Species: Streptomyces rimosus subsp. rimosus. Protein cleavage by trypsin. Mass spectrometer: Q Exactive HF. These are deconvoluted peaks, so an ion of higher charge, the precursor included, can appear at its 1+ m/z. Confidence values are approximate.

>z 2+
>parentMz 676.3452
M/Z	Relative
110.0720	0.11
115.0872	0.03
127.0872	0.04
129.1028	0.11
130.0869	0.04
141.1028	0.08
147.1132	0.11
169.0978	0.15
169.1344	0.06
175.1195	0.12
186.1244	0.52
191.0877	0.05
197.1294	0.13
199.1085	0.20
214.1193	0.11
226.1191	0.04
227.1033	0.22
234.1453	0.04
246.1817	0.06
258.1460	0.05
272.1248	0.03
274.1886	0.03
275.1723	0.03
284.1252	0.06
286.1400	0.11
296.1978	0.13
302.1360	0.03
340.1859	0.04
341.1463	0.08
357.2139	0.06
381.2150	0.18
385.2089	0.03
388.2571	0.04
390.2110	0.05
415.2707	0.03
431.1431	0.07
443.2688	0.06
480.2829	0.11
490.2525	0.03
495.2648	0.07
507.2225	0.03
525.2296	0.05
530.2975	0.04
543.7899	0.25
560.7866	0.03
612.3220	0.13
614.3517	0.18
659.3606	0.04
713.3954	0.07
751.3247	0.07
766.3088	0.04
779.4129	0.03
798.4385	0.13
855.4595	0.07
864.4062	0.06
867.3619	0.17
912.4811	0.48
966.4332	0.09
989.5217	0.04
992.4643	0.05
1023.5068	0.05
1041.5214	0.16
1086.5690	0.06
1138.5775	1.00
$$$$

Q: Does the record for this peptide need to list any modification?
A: Modifications to report: none.

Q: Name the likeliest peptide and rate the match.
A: NVPEGGPSPELQK
Match confidence: 99%

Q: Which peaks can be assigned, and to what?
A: y1-H2O = 129.1028, y1-NH3 = 130.0869, y1 = 147.1132, int. VP-CO = 169.1344, a2 = 186.1244, int. VP = 197.1294, int. PE-CO = 199.1085, b2 = 214.1193, int. PE = 227.1033, y2-NH3 = 258.1460, y2 = 275.1723, int. PEG = 284.1252, int. PEL = 340.1859, int. PEGG = 341.1463, y3 = 388.2571, int. PEGGPS = 525.2296, y11-H2O^2+ = 560.7866, y5 = 614.3517, y7 = 798.4385, y8 = 855.4595, y9 = 912.4811, y10-H2O = 1023.5068, y10 = 1041.5214, y11 = 1138.5775